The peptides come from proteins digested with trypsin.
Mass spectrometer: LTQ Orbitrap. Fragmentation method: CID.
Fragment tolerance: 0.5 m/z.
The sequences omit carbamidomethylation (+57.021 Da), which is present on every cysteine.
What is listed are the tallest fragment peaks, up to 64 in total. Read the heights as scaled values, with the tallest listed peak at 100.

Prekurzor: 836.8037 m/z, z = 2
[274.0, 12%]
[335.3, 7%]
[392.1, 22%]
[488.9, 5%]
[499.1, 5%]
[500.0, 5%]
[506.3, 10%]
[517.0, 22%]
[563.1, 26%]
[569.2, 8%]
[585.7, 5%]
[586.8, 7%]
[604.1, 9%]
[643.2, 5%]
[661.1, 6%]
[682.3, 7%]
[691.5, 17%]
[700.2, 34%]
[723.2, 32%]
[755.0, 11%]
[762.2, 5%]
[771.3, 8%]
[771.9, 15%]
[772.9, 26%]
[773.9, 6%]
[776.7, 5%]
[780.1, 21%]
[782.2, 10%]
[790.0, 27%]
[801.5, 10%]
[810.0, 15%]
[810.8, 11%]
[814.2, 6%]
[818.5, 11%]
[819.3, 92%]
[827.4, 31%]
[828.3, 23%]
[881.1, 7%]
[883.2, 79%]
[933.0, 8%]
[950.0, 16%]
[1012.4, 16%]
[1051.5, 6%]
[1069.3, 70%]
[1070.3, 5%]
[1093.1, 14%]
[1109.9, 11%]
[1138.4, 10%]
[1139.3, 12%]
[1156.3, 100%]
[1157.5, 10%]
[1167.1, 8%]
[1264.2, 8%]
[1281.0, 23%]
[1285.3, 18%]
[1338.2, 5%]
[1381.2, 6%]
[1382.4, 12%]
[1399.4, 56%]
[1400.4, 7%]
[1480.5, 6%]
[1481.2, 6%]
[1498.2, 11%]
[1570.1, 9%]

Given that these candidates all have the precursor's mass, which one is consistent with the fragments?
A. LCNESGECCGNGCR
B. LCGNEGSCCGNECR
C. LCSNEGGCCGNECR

Answer: A
The matched b and y ions number 25 for A, 7 for B and 12 for C.

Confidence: 99%
Assignments: [(392.1, "y3 +GCR"), (563.1, "y5 +GN"), (723.2, "y6 +C"), (883.2, "y7 +C"), (1012.4, "y8 +E"), (1069.3, "y9 +G"), (1156.3, "y10 +S"), (1285.3, "y11 +E"), (1399.4, "y12 +N"), (700.2, "y12^2+"), (780.1, "y13^2+ +C"), (274.0, "b2 +LC"), (517.0, "b4 +NE"), (604.1, "b5 +S"), (661.1, "b6 +G"), (1338.2, "b12"), (1138.4, "y10-18"), (1382.4, "y12-17"), (771.3, "y13-18^2+"), (499.1, "b4-18"), (1480.5, "b13-18"), (762.2, "a7"), (506.3, "y4 or y8^2+"), (1139.3, "y10-17 or a10"), (827.4, "p-18^2+"), (1070.3, "y9 13C"), (1157.5, "y10 13C"), (1400.4, "y12 13C")]